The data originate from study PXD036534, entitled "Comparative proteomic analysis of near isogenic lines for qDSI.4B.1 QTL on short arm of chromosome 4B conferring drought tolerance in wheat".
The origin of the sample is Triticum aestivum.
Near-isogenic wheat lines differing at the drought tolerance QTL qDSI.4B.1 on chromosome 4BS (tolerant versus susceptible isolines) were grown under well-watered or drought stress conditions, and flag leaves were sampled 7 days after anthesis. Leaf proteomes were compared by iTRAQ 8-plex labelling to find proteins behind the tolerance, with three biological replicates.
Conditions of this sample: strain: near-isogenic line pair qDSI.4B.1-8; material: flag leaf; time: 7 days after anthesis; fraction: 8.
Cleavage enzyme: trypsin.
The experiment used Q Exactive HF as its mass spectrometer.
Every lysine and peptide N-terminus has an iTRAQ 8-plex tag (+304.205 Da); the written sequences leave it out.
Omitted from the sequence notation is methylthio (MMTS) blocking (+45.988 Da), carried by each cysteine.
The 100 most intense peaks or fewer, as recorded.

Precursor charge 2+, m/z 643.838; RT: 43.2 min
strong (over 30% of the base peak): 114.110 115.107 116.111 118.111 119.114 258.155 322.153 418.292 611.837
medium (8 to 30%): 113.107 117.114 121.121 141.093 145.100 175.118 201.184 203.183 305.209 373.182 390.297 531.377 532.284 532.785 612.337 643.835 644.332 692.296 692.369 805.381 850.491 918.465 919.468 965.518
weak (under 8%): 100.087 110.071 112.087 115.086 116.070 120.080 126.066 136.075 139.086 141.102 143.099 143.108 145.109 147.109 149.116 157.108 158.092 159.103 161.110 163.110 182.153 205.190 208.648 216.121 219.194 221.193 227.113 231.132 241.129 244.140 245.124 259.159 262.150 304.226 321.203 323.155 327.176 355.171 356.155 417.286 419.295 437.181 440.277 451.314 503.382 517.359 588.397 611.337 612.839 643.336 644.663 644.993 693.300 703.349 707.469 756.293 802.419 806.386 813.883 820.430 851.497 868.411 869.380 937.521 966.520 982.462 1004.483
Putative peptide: IIGFDN(+0.98)M(+15.99)R
Conf.: 0.99
Mods: deamidation on N6 and oxidation on M7; Monoisotopic mass: 1285.6643 Da; Explained intensity: 70%; Cleavages seen: 6 of 7; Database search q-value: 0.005; Observed mass: 1285.661 Da; Order not shown by the fragments: F4-D5
What each peak is:
175.118 y(1)
322.153 y(2)
437.181 y(3)
756.293 y(6)
869.380 y(7)
418.292 b(1)
531.377 b(2)
588.397 b(3)
850.491 b(5)
965.518 b(6)
157.108 y(1)-H2O
158.092 y(1)-NH3
258.155 y(2)-CH4SO
373.182 y(3)-CH4SO
692.296 y(6)-CH4SO
805.381 y(7)-CH4SO
390.297 a(1)
503.382 a(2)
937.521 a(6)
611.837 precursor-CH4SO^2
643.835 precursor^2
112.087 immonium R-NH3
305.209 intact tag
113.107 reporter ion
114.110 reporter ion
115.107 reporter ion
116.111 reporter ion
117.114 reporter ion
118.111 reporter ion
119.114 reporter ion
121.121 reporter ion
259.159 y(2)-CH4SO iso1
323.155 y(2) iso1
419.295 b(1) iso1
612.337 precursor-CH4SO^2 iso1
612.839 precursor-CH4SO^2 iso2
644.332 precursor^2 iso1
693.300 y(6)-CH4SO iso1
806.386 y(7)-CH4SO iso1
851.497 b(5) iso1
966.520 b(6) iso1